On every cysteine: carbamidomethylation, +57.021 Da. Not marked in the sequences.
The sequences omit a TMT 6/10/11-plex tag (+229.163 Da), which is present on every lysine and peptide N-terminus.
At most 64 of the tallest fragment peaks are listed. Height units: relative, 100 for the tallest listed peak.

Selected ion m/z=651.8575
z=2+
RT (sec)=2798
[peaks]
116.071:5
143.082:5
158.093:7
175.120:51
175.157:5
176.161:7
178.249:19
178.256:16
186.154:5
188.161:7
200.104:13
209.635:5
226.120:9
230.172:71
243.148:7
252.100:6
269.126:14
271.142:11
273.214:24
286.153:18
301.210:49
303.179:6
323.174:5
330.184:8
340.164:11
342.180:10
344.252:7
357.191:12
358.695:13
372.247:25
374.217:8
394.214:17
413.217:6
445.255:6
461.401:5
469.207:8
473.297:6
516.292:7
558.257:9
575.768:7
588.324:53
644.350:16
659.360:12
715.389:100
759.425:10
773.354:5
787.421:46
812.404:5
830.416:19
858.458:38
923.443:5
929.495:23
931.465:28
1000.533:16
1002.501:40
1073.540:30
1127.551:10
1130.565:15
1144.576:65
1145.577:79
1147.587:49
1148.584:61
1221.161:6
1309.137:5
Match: AATDAGAAAAQR, 99%
Chemical formula: C50[13C]4H92N17[15N]O19
Precursor mass error: +8.7 ppm
Intensity explained: 59%
Bond coverage: 10 of 11
Order taken from the database: G6-A7
Labelled peaks: 175.120 y_1 +R, 303.179 y_2 +Q, 374.217 y_3 +A, 445.255 y_4 +A, 516.292 y_5 +A, 644.350 y_7 +GA, 715.389 y_8 +A, 830.416 y_9 +D, 931.465 y_10 +T, 1002.501 y_11 +A, 301.210 b_1 +A, 372.247 b_2 +A, 473.297 b_3 +T, 588.324 b_4 +D, 659.360 b_5 +A, 787.421 b_7 +GA, 858.458 b_8 +A, 929.495 b_9 +A, 1000.533 b_10 +A, 158.093 y_1-NH3, 286.153 y_2-NH3, 357.191 y_3-NH3, 812.404 y_9-H2O, 273.214 a_1, 344.252 a_2, 759.425 a_7, 143.082 int. AA, 200.104 int. AQ, 271.142 int. AAQ, 342.180 int. AAAQ, 230.172 whole tag

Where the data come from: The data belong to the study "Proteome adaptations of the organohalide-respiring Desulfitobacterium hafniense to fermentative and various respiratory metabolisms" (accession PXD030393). Source organism: Desulfitobacterium hafniense DCB-2. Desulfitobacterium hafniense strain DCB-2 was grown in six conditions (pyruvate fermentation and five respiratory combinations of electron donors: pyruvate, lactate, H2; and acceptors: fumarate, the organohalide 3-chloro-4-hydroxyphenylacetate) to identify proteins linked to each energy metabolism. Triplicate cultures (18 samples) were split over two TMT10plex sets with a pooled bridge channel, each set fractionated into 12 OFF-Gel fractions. Experimental condition: strain: DCB-2; material: cells; extract: OFF-Gel peptide fraction; fraction: 02. Peptides were generated by digestion with trypsin. MS2 spectra: HCD, acquired on Orbitrap Fusion Lumos.